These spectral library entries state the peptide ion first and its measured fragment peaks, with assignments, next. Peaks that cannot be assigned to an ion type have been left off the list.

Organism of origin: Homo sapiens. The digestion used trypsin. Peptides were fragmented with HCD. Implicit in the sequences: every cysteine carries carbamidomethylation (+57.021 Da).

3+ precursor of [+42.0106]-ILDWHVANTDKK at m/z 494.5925
110.070; 10 [immonium H]
128.106; 100 [a1]
129.101; 31 [y1-H2O]
130.085; 7 [y1-NH3]
147.111; 15 [y1]
159.091; 8 [immonium W]
229.116; 2 [internal LD]
237.132; 4 [internal HV]
241.190; 16 [a2]
258.182; 2 [y2-NH3]
269.184; 5 [b2]
275.206; 26 [y2]
324.144; 6 [internal WH]
354.178; 12 [b5^2+]
384.211; 6 [b3]
439.169; 14 [internal DWH]
456.745; 17 [y8^2+]
488.584; 2 [prec-H2O^3+]
538.236; 6 [internal DWHV]
541.271; 3 [y9-NH3^2+]
549.784; 13 [y9^2+]
552.253; 6 [internal LDWH]
598.289; 3 [y10-H2O^2+]
605.319; 6 [y5]
607.296; 28 [y10^2+]
654.837; 2 [y11-H2O^2+]
663.837; 32 [y11^2+]
676.356; 30 [y6]
707.349; 4 [b5]
775.433; 35 [y7]
912.478; 9 [y8]
Confidence: 0.99